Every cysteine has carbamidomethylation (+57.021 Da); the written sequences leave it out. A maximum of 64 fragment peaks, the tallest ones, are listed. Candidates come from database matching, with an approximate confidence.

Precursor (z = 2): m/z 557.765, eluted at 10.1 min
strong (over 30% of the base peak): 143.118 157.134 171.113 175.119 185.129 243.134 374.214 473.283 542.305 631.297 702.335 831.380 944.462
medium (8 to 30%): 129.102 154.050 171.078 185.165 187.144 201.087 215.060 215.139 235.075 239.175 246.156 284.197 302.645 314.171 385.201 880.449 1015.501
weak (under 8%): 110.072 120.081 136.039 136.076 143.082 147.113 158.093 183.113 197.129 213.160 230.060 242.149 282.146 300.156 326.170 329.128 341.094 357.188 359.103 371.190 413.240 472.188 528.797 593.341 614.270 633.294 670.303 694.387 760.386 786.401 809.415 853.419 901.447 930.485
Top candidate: SM[+15.9949]ADTTVFAR
Assignment confidence: probable, 90%
Modifications: oxidation on M2 | Chemical formula: C46H75N13O17S | Calculated mass: 1113.5125 Da | Cleavages seen: 6 of 9 | Source protein: Thioredoxin domain-containing protein (LOC100830706, I1GUK1) | Residues: 243-252 | Neutral mass: 1113.515 Da
Assigned peaks:
m/z 175.119: y1
m/z 246.156: y2
m/z 593.341: y5
m/z 694.387: y6
m/z 809.415: y7
m/z 880.449: y8
m/z 235.075: b2
m/z 158.093: y1-NH3
m/z 171.078: b2-CH4SO
m/z 120.081: Imm-F

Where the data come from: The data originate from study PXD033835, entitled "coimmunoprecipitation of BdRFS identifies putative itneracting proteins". The sample was taken from Brachypodium distachyon. The sample: material: leaf; health: healthy; extract: co-immunoprecipitation eluate, in-gel trypsin digest. The digestion used trypsin. Mass spectrometer: Q Exactive HF. Fragmentation method: HCD.